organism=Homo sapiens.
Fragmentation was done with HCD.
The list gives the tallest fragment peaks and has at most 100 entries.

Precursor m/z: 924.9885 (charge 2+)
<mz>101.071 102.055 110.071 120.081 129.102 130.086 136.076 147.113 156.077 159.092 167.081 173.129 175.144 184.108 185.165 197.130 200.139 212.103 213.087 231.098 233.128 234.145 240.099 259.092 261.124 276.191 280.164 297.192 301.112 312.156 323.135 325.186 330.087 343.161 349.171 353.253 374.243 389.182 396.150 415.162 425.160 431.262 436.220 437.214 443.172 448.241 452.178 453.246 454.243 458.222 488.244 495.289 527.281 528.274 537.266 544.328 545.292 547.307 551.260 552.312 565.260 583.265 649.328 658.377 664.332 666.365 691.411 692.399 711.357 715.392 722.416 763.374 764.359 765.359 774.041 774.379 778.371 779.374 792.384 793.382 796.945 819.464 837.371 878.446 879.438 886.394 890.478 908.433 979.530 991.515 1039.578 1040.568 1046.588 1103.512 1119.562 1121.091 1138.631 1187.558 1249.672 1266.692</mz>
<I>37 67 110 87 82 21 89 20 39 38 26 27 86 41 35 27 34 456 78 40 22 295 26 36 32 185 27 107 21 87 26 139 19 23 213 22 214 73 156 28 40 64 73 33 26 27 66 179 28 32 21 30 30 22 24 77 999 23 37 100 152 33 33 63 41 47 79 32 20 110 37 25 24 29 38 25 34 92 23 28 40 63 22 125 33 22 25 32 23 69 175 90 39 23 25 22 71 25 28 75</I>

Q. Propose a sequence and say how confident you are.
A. EEPNIQVNPLGIPVN[+0.9840]SK (confident)

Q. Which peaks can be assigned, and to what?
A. 147.11 y1 | 234.15 y2 | 349.17 y3 | 448.24 y4 | 545.29 y5 | 658.38 y6 | 715.39 y7 | 1039.58 y10 | 1138.63 y11 | 1266.69 y12 | 259.09 b2 | 583.27 b5 | 129.10 y1-H2O | 130.09 y1-NH3 | 527.28 y5-H2O | 528.27 y5-NH3 | 1249.67 y12-NH3 | 452.18 b4-H2O | 565.26 b5-H2O | 792.38 b7-H2O | 793.38 b7-NH3 | 102.06 a1 | 231.10 a2 | 312.16 internal-PVN[+0.9840] | 325.19 internal-PNI | 453.25 internal-PNIQ | 552.31 internal-PNIQV | 101.07 imm. Q

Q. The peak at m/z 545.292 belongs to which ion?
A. Assignment for m/z 545.292: y5, i.e. the last 5 residues (PVNSK), charge 1+.